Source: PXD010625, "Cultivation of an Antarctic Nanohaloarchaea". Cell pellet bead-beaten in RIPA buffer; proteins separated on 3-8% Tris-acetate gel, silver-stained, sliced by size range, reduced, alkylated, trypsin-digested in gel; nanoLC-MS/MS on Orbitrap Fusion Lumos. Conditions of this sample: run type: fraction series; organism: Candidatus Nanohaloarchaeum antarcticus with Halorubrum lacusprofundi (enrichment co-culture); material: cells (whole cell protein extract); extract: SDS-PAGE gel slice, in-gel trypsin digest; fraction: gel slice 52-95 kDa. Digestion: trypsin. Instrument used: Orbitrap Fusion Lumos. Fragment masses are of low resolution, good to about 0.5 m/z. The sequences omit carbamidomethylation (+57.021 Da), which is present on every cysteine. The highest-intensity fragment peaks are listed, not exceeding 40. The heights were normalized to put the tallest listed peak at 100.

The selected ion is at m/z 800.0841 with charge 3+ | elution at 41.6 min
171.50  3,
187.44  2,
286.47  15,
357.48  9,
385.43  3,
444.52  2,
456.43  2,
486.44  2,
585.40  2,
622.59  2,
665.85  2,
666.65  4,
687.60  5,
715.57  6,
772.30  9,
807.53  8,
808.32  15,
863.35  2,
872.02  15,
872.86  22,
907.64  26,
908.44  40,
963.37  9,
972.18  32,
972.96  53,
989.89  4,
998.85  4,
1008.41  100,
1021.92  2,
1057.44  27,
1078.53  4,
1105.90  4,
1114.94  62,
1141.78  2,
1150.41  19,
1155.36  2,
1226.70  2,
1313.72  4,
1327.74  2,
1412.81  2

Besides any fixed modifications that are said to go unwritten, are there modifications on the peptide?
Nope.

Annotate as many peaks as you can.
444.52 → y_4
687.60 → y_6 +NE
665.85 → y_11++
715.57 → y_12++ +V
772.30 → y_13++ +L
807.53 → y_14++ +A
872.02 → y_15++ +E
907.64 → y_16++ +A
972.18 → y_17++ +E
1057.44 → y_19++ +VA
1114.94 → y_20++ +D
1150.41 → y_21++ +A
171.50 → b_2 +VA
286.47 → b_3 +D
385.43 → b_4 +V
456.43 → b_5 +A
585.40 → b_6 +E
963.37 → y_17-H2O++
998.85 → y_18-H2O++
1105.90 → y_20-H2O++
357.48 → a_4

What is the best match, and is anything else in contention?
VADVAEAEALVSWVRDNEGVLR
Posterior probability: 0.99

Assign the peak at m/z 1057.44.
For m/z 1057.44, the assignment is y_19++: the last 19 residues (VAEAEALVSWVRDNEGVLR), charge 2+.

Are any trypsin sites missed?
1 missed: after R15.

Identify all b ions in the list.
b2, b3, b4, b5 and b6.